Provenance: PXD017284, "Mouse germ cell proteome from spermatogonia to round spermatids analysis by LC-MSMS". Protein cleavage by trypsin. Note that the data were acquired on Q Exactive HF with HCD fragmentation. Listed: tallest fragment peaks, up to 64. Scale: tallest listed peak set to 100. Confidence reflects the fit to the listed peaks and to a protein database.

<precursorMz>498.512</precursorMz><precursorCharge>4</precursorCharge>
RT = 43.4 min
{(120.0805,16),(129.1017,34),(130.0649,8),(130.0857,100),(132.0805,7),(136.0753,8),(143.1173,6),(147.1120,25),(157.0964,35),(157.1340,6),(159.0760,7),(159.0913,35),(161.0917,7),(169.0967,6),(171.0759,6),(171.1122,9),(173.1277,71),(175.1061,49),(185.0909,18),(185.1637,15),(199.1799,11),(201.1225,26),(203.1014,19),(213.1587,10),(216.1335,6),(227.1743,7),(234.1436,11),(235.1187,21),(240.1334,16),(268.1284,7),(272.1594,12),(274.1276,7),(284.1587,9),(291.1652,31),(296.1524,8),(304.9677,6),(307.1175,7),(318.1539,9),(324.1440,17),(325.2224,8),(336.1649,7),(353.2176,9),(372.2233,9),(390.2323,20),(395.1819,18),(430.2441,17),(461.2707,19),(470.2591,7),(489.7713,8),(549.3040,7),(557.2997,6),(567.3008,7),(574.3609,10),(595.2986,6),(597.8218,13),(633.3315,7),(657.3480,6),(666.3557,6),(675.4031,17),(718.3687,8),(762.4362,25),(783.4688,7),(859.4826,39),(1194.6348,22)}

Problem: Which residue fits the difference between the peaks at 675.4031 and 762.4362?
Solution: They sit 87.0331 apart, and that matches serine (S) (residue mass 87.0320).

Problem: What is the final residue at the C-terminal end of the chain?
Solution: K, that is, lysine.

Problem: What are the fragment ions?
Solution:
* 129.1017 = y1-H2O
* 130.0857 = y1-NH3
* 143.1173 = internal-AV-CO
* 147.1120 = y1
* 157.0964 = internal-VG
* 159.0913 = imm(W)
* 171.1122 = internal-AV
* 173.1277 = internal-SL-CO
* 175.1061 = a2
* 185.0909 = b2-H2O
* 201.1225 = internal-SL
* 203.1014 = b2
* 216.1335 = y2-H2O
* 234.1436 = y2
* 235.1187 = internal-HP
* 272.1594 = internal-SLA
* 291.1652 = y3
* 318.1539 = internal-HPT-H2O
* 324.1440 = internal-WH
* 336.1649 = internal-HPT
* 372.2233 = y4-H2O
* 390.2323 = y4
* 395.1819 = internal-AWH
* 430.2441 = y9++
* 461.2707 = y5
* 470.2591 = internal-PSTLA
* 489.7713 = y10-H2O++
* 549.3040 = y11++
* 574.3609 = y6
* 597.8218 = y12++
* 657.3480 = y13-H2O++
* 666.3557 = y13++
* 675.4031 = y7
* 762.4362 = y8
* 859.4826 = y9
* 1194.6348 = y12

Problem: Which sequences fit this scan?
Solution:
  TTSLAWHPTHPSTLAVGSK - near certain, 99%

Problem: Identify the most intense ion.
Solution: The peak at m/z 130.0857 is the ion y1-NH3, which here means the last residue (K), charge 1+ after loss of ammonia.

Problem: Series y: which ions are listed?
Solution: y1, y2, y3, y4, y5, y6, y7, y8, y9, y11, y12 and y13.

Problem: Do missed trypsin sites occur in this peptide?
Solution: Zero.

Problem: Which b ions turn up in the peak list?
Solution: b2.